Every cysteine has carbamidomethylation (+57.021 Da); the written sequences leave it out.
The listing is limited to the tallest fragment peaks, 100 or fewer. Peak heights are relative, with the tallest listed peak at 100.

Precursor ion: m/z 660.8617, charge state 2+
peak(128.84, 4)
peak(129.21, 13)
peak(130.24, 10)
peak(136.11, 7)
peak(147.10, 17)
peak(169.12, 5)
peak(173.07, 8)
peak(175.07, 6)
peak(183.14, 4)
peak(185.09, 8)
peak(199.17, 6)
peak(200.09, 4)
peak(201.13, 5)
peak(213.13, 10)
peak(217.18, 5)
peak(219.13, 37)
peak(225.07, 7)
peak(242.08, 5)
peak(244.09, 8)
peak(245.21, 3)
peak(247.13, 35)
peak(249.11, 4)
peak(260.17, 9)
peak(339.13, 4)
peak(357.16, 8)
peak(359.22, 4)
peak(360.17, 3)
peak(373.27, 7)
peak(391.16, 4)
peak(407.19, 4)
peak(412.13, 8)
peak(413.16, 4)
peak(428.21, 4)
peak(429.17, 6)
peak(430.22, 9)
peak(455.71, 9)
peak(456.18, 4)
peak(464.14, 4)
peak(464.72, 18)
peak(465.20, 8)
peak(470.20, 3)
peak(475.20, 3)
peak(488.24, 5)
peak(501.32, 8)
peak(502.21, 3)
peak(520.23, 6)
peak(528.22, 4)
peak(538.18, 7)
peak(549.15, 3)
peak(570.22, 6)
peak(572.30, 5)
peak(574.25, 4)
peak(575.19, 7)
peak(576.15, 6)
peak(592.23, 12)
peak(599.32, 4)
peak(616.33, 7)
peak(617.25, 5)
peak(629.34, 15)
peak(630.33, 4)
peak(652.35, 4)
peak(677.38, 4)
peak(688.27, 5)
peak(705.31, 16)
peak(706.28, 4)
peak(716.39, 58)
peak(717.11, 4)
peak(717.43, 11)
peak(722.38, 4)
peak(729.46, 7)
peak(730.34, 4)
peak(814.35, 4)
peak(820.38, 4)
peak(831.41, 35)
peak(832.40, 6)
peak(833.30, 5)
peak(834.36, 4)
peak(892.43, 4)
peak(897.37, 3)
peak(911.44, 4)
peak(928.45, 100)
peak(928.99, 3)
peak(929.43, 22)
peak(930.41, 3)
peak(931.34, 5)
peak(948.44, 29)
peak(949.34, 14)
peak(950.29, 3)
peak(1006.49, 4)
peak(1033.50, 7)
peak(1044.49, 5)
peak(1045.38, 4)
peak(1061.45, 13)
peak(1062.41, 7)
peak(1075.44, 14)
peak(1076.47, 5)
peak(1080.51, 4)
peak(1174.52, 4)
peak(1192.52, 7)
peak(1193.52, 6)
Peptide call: KGENYIQDLIK
Conf.: 99%
Formula: C59H97N15O19 | Calculated mass: 1319.7085 Da | Matched intensity: 27% | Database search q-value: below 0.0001 | Protein: Valine--tRNA ligase (valS, Q10YZ0) | Residues: 798-808 | Taxon: Trichodesmium erythraeum | Order taken from the database: G2-E3
Marked peaks: 948.44 = b8; 147.10 = y1; 705.31 = b6; 949.34 = b8 13C; 1061.45 = b9; 592.23 = b5; 260.17 = y2; 412.13 = b4-NH3; 1062.41 = b9 13C; 1033.50 = a9; 616.33 = y5; 729.46 = y6; 1192.52 = y10; 136.11 = imm. Y; 575.19 = b5-NH3; 373.27 = y3; 1193.52 = y10 13C; 429.17 = b4; 488.24 = y4; 1044.49 = b9-NH3; 931.34 = b8-NH3; 169.12 = b2-NH3; 688.27 = b6-NH3; 706.28 = b6 13C; 599.32 = y5-NH3; 1006.49 = y8; 1045.38 = b9-NH3 13C; 730.34 = y6 13C; 574.25 = b5-H2O; 677.38 = a6; 892.43 = y7

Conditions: Biological source: Trichodesmium erythraeum IMS101. Sample conditions: strain: IMS101. Protein cleavage by trypsin. For these measurements the instrument was Orbitrap Fusion. Fragment tolerance: 0.5 m/z.